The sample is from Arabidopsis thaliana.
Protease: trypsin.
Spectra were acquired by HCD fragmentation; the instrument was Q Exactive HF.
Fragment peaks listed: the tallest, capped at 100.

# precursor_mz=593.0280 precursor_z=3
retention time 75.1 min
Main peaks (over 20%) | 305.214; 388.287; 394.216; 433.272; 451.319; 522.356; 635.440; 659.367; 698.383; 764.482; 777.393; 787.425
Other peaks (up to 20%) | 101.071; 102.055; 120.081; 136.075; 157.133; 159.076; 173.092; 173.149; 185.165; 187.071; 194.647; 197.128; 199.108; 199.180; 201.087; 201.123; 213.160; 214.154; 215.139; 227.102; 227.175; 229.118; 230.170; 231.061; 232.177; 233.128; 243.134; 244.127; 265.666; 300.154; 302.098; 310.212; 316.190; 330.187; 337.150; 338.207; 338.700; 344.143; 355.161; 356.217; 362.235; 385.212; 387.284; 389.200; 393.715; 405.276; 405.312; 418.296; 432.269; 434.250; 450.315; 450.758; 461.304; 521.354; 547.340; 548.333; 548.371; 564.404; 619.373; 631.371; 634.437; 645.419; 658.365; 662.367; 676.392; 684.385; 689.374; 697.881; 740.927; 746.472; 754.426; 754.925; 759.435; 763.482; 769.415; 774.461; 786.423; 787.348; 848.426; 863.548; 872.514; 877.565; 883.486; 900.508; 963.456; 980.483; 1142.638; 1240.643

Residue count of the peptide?
11 residues.

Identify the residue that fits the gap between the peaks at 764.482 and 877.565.
The residue matching the gap of 113.083 is leucine or isoleucine (L/I), residue mass 113.084.

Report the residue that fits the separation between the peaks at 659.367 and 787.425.
Gap 128.058: glutamine (Q), residue mass 128.059.

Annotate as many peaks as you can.
- 451.32: y1 +K[TMTpro]
- 522.36: y2 +A
- 635.44: y3 +L
- 764.48: y4 +E
- 877.57: y5 +L
- 362.24: b1 +[TMTpro]-G
- 433.27: b2 +A
- 659.37: b4 +PE
- 787.43: b5 +Q
- 900.51: b6 +I
- 1142.64: b8 +LE
- 746.47: y4-H2O
- 769.42: b5-H2O
- 883.49: b6-NH3
- 405.28: a2
- 631.37: a4
- 759.44: a5
- 872.51: a6
- 199.11: int. PE-CO
- 199.18: int. IL-CO
- 215.14: int. LE-CO
- 227.10: int. PE
- 227.18: int. IL
- 243.13: int. LE
- 337.15: int. PEQ-H2O
- 338.21: int. ILE-H2O
- 355.16: int. PEQ
- 356.22: int. ILE
- 101.07: imm Q
- 102.06: imm E
- 305.21: whole tag

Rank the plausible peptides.
[TMTpro]-GAPEQILELAK[TMTpro] - 99%